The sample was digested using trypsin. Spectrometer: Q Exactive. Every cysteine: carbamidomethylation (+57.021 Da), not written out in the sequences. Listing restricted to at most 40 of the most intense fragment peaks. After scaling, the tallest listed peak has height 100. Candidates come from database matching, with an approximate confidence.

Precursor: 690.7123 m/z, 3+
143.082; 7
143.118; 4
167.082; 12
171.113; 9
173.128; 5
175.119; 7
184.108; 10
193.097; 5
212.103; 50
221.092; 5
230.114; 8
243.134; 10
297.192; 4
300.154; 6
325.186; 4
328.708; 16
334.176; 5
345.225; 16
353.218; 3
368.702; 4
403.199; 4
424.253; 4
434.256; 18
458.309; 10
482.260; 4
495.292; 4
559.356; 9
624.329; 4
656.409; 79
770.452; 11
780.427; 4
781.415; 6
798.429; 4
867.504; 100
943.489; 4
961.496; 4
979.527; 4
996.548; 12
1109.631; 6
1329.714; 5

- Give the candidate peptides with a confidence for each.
  AASIGLEVGYLEPNPTIGLR (0.99)

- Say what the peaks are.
  143.082 -> b2 | 143.118 -> int IG-CO | 171.113 -> int IG | 175.119 -> y1 | 193.097 -> int GY-CO | 212.103 -> b3-H2O | 221.092 -> int GY | 230.114 -> b3 | 243.134 -> int LE | 300.154 -> int GLE | 325.186 -> b4-H2O | 328.708 -> y6 2+ | 334.176 -> int GYL | 345.225 -> y3 | 434.256 -> y8 2+ | 458.309 -> y4 | 495.292 -> b6-H2O | 559.356 -> y5 | 624.329 -> b7-H2O | 656.409 -> y6 | 770.452 -> y7 | 780.427 -> b9-H2O | 798.429 -> b9 | 867.504 -> y8 | 943.489 -> b10-H2O | 961.496 -> b10 | 979.527 -> y9-NH3 | 996.548 -> y9 | 1109.631 -> y10 | 1329.714 -> y12

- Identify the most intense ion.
  m/z 867.504, ion y8, the last 8 residues (PNPTIGLR), charge 1+.